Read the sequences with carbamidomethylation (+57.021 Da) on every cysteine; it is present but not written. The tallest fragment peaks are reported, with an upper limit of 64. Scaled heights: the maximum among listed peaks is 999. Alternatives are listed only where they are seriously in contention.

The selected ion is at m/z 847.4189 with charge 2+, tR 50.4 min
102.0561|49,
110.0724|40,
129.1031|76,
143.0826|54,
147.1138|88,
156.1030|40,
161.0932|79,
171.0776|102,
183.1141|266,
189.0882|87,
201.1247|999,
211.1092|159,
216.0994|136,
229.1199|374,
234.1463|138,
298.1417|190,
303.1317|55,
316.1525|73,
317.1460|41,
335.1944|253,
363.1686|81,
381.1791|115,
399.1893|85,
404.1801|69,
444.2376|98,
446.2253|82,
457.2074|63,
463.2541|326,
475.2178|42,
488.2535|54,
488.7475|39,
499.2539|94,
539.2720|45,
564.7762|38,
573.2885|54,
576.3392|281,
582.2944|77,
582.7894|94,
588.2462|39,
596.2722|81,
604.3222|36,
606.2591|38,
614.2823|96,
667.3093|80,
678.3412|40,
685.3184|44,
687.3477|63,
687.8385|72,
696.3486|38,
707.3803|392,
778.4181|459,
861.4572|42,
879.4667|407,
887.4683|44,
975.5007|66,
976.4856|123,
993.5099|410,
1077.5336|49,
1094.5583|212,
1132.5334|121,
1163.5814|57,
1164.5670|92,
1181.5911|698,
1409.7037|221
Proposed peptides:
- NK[Acetyl]EVSTNTAMIQTSK (0.75)
- [Acetyl]-NKEVSTNTAMIQTSK (0.15)
Localization is not certain.
Protein match: Keratin, type I cytoskeletal 13 (KRT13, P13646) | Residues: 304-318 | Observed mass: 1692.823 Da
Fragment annotation, assuming the first: {"147.1138": "y1 +K", "234.1463": "y2 +S", "335.1944": "y3 +T", "463.2541": "y4 +Q", "576.3392": "y5 +I", "707.3803": "y6 +M", "778.4181": "y7 +A", "879.4667": "y8 +T", "993.5099": "y9 +N", "1094.5583": "y10 +T", "1181.5911": "y11 +S", "1409.7037": "y13 +EV", "129.1031": "y1-H2O", "446.2253": "y4-NH3", "861.4572": "y8-H2O", "975.5007": "y9-H2O", "976.4856": "y9-NH3", "488.2535": "y9-H2O++", "488.7475": "y9-NH3++", "1077.5336": "y10-NH3", "539.2720": "y10-NH3++", "1163.5814": "y11-H2O", "1164.5670": "y11-NH3", "582.7894": "y11-NH3++", "696.3486": "y13-H2O++", "582.2944": "b5-H2O", "161.0932": "int. ST-CO", "171.0776": "int. ST-H2O", "189.0882": "int. ST", "201.1247": "int. EV-CO", "211.1092": "int. EV-H2O", "216.0994": "int. TN", "229.1199": "int. EV", "298.1417": "int. EVS-H2O", "303.1317": "int. STN", "316.1525": "int. EVS", "317.1460": "int. TNT", "404.1801": "int. STNT", "102.0561": "immonium E"}

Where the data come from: The sample was prepared from Homo sapiens. Conditions of this sample: material: saliva; clinical group: healthy; fraction: 8. Frag. method: HCD.